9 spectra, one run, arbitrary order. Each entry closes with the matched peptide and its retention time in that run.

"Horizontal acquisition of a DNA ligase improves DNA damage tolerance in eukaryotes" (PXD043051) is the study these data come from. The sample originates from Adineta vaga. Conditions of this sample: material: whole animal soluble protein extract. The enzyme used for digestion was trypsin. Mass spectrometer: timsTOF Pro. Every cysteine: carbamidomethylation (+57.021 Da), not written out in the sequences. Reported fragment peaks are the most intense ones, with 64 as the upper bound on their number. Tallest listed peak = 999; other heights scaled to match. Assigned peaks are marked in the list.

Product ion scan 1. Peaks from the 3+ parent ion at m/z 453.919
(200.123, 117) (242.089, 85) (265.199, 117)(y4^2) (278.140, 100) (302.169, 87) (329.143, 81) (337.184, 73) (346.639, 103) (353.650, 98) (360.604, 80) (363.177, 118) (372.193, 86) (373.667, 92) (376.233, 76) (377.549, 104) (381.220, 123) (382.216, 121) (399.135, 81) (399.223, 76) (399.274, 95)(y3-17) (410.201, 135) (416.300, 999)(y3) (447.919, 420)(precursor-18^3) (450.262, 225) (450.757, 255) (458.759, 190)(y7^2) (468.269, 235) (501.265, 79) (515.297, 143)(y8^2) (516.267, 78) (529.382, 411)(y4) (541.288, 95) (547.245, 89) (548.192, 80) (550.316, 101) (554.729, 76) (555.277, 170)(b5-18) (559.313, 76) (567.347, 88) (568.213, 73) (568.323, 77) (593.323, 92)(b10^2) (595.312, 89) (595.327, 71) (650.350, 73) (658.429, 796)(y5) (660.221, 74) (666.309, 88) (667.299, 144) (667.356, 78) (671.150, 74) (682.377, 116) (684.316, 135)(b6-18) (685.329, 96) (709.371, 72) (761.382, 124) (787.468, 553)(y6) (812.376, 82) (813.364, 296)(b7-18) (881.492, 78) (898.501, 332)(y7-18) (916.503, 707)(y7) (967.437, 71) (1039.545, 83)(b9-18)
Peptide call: QTTIEEELLKR (prob. 0.99)
tR = 40.7 min

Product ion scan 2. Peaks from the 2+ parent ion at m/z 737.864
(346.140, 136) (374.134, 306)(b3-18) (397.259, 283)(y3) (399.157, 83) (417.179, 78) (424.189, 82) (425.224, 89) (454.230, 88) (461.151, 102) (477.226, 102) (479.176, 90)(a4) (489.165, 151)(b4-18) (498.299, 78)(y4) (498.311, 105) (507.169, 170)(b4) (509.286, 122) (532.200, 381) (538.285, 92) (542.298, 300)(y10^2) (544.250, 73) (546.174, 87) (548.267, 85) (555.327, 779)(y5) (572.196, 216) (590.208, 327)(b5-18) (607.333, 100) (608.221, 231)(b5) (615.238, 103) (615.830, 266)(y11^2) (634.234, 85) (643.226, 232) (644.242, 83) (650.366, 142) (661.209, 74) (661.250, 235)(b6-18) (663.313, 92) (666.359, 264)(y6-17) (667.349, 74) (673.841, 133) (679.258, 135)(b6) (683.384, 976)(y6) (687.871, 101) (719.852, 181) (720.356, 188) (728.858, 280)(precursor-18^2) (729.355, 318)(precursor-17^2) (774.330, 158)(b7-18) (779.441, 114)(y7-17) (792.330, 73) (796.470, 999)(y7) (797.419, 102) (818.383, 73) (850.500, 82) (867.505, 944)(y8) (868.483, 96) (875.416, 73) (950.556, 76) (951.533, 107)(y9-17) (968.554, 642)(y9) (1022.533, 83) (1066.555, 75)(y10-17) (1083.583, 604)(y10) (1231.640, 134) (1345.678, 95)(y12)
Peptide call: EDFDTALQGTHLK (prob. 0.99)
tR = 42.9 min

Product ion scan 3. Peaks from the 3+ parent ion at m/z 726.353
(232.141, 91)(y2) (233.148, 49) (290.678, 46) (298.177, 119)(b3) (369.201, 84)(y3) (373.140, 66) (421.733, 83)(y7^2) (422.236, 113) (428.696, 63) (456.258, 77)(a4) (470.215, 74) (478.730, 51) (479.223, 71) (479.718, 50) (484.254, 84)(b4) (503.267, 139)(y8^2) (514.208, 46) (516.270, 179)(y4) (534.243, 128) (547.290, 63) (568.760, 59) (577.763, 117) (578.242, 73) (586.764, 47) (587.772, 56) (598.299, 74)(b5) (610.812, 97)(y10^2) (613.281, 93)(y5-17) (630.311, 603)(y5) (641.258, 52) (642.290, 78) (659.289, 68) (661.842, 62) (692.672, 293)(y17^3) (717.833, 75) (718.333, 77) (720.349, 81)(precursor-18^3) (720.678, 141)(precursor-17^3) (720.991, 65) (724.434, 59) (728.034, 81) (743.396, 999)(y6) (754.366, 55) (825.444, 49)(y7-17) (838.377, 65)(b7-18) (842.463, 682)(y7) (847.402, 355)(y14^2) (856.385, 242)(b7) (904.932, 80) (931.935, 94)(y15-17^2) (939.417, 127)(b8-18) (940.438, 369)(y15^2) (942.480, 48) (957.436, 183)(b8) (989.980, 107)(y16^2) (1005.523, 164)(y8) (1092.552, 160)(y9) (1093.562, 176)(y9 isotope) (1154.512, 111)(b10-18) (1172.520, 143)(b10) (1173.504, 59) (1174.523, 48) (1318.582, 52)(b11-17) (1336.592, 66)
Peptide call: TPVWNEETQSYVLNFHGR (prob. 0.95)
tR = 61.1 min

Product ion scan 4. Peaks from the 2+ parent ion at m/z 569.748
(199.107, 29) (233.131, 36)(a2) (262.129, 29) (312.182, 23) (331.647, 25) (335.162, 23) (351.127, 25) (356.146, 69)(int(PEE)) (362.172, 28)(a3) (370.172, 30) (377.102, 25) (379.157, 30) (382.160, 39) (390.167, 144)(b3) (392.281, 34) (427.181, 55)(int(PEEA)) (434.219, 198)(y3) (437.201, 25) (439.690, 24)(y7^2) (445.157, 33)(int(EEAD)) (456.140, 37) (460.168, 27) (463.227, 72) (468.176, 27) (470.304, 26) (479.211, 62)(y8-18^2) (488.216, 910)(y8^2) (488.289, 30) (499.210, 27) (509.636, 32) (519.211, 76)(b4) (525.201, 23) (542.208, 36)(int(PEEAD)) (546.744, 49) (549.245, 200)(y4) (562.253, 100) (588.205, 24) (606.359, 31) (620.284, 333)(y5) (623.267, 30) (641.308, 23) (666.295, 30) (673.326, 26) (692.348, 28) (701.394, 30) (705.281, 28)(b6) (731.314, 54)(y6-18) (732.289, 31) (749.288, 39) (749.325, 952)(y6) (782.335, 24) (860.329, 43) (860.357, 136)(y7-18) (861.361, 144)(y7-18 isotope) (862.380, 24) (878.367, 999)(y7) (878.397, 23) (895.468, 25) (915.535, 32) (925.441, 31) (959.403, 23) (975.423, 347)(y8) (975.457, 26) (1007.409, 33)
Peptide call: YPEEADVCR (prob. 0.99)
tR = 22.1 min

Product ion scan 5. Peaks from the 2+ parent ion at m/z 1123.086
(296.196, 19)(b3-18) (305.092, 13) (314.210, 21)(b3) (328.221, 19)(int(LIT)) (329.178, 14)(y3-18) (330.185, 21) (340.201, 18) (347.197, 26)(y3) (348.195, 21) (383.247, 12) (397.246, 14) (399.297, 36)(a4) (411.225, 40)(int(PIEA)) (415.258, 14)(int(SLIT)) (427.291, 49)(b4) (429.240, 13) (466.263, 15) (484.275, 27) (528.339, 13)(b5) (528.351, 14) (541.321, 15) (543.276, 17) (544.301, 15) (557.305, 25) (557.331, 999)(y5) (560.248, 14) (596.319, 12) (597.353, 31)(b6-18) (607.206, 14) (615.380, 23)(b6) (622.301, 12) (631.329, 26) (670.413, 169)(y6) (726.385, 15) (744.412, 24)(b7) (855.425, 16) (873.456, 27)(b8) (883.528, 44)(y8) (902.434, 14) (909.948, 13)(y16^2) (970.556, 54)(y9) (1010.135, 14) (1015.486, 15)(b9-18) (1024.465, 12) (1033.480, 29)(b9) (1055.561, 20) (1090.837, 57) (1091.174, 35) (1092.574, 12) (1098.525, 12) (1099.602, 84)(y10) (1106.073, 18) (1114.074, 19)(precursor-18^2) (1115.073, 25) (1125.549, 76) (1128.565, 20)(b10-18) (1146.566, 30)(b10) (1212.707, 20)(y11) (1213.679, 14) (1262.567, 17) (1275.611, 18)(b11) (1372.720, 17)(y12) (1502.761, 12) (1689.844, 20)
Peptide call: ISLITSEECIESNVIPIEAK (prob. 0.99)
tR = 80.6 min

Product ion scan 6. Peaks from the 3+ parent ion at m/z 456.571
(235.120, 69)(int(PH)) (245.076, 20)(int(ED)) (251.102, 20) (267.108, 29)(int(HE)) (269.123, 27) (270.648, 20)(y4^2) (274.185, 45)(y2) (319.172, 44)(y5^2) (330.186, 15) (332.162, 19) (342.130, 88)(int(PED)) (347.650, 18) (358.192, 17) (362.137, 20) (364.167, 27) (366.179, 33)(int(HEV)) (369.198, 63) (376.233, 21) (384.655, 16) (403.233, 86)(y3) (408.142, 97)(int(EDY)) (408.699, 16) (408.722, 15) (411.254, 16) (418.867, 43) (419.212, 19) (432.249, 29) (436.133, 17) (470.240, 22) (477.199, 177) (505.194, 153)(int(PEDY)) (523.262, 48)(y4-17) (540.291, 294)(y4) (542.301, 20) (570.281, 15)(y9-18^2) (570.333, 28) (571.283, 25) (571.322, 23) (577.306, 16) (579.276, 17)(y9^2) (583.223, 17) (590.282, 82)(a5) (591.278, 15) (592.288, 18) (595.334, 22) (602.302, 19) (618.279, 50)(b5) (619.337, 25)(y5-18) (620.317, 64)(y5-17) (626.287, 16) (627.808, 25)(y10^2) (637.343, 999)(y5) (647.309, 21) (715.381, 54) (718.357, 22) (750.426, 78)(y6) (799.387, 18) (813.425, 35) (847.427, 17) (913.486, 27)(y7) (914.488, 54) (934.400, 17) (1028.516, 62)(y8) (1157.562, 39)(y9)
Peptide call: LPEDYIPHEVR (prob. 0.99)
tR = 42.4 min

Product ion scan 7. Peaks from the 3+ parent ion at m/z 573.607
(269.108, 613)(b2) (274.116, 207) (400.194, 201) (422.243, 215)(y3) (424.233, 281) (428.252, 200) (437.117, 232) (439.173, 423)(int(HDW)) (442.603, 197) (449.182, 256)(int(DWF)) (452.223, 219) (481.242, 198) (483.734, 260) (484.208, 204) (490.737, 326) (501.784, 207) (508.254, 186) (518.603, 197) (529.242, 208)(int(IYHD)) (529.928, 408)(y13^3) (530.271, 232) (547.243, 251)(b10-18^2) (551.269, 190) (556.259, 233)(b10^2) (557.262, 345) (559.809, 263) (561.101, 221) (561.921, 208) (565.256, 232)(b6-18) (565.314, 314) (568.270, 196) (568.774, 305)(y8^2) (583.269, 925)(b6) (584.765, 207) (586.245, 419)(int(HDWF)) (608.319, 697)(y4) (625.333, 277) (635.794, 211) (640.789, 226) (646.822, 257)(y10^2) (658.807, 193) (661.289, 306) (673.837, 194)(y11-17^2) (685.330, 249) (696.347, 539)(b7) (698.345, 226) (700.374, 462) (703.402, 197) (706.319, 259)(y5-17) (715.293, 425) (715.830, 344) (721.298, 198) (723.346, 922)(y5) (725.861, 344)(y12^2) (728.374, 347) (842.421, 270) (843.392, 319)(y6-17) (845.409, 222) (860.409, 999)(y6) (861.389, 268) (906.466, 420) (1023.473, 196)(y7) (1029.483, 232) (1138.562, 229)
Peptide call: MHSAGVIYHDWFQK (prob. 0.99)
tR = 42.9 min

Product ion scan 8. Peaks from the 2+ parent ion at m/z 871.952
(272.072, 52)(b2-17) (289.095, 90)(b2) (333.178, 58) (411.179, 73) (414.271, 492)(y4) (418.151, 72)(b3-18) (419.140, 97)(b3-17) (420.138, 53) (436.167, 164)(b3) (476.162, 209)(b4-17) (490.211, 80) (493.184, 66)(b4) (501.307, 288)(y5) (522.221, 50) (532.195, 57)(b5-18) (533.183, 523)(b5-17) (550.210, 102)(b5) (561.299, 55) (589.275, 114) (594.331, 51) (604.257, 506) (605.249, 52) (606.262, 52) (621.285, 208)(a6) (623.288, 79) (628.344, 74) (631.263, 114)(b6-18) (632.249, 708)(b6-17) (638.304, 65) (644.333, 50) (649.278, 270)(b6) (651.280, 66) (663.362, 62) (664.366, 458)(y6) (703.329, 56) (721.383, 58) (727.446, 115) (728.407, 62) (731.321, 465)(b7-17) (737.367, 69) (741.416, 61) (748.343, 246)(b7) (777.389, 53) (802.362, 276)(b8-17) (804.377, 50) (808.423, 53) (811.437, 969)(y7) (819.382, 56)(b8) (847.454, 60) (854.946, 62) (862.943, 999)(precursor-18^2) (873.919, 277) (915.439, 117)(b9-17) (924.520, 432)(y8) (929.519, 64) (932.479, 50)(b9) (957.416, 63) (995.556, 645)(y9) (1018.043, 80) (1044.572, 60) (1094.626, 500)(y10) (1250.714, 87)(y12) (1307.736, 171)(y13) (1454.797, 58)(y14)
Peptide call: QCFGGVVALFYSPAVK (prob. 0.99)
tR = 82.1 min

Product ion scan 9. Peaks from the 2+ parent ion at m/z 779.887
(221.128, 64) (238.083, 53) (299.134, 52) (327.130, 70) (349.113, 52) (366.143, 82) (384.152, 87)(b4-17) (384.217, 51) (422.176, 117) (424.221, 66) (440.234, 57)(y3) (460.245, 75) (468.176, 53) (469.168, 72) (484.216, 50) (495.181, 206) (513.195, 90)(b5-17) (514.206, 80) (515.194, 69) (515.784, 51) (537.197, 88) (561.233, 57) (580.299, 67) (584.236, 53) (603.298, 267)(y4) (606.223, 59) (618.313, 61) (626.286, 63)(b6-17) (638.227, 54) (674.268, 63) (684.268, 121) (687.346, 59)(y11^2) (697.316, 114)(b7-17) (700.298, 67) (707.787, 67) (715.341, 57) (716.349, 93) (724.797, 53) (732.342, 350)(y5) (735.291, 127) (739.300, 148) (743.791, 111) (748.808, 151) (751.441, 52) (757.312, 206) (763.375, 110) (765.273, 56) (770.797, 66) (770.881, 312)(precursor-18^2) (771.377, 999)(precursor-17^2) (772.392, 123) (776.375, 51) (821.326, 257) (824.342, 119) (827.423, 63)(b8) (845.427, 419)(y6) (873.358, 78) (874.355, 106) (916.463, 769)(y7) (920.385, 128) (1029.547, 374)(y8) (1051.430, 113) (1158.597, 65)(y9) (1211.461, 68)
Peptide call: QGNTELALEYHQR (prob. 0.99)
Likely interfering peptide: ASSTCMVHFDDCK (2+, m/z 779.31): y4 537.197, b6 638.227, y5 684.268, y6 821.326, b8 874.355, y8 1051.430, y9 1211.461
tR = 26.4 min